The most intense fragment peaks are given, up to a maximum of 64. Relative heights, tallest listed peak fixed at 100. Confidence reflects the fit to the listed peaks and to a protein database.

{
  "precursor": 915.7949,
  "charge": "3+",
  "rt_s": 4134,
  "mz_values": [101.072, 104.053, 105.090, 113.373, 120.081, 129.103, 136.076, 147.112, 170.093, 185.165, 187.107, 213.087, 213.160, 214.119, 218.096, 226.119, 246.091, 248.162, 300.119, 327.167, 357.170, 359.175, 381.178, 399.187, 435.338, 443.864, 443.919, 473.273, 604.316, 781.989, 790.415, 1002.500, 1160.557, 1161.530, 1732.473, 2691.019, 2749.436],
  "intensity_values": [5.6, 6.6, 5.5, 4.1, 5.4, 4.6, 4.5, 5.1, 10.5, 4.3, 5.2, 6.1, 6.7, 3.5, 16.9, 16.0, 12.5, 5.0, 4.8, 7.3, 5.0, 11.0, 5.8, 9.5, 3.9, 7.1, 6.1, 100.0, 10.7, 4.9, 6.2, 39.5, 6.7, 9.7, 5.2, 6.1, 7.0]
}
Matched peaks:
- y1, 147.112
- y2, 248.162
- y4, 473.273
- y5, 604.316
- y7, 790.415
- y9, 1002.500
- y11, 1160.557
- b2, 246.091
- b3, 359.175
- y1-H2O, 129.103
- a2, 218.096
- internal LV-CO, 185.165
- internal VS, 187.107
- internal PD, 213.087
- internal LV, 213.160
- internal PQ, 226.119
- internal PDS, 300.119
- internal PQT, 327.167
- internal PDSV, 399.187
- imm Q, 101.072
- imm M, 104.053
Proposed peptide: NMITGAAQMDGAILVVSAPDSVMPQTK 90%
PTMs: none | Theoretical neutral mass: 2744.3547 Da | Error: +3.0 ppm | Intensity explained: 75% | Bond coverage: 9 of 26 | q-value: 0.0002 | Observed mass: 2744.363 Da

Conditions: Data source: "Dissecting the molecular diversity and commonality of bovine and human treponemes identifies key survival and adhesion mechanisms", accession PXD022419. Experimental condition: material: cell pellet. For digestion, trypsin was used. The data come from Q Exactive.